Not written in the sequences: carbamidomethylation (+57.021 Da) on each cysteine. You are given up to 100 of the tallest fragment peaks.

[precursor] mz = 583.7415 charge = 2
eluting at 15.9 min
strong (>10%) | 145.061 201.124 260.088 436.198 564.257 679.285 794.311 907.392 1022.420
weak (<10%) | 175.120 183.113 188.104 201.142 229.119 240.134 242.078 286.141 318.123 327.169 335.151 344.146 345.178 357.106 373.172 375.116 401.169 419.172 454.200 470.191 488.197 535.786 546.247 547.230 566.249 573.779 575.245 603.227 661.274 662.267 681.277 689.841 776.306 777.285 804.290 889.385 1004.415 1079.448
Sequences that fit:
1. SGDLDDQTCR (0.99)
PTMs: only the fixed ones
Molecular formula: C43H71N15O21S
Mass error: +1.3 ppm
Share of listed intensity explained: 92%
Organism: Homo sapiens
Measured neutral mass: 1165.468 Da
Order not fixed by the main ion series: none
Annotated peaks: 175.12 y1 | 335.15 y2 | 436.20 y3 | 564.26 y4 | 679.29 y5 | 794.31 y6 | 907.39 y7 | 454.20 y7++ | 1022.42 y8 | 1079.45 y9 | 145.06 b2 | 260.09 b3 | 373.17 b4 | 488.20 b5 | 603.23 b6 | 318.12 y2-NH3 | 419.17 y3-NH3 | 546.25 y4-H2O | 547.23 y4-NH3 | 661.27 y5-H2O | 776.31 y6-H2O | 777.29 y6-NH3 | 889.39 y7-H2O | 1004.42 y8-H2O | 242.08 b3-H2O | 470.19 b5-H2O | 345.18 a4 | 201.12 internal DL-CO | 229.12 internal DL | 286.14 internal GDL | 344.15 internal DLD | 401.17 internal GDLD

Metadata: Species: Homo sapiens. Experimental condition: run type: fraction series; strain: Jurkat; material: cell lysate; extract: ubiquitinated peptides (COFRADIC enrichment); method: Q Exactive. Fragmentation was carried out by HCD.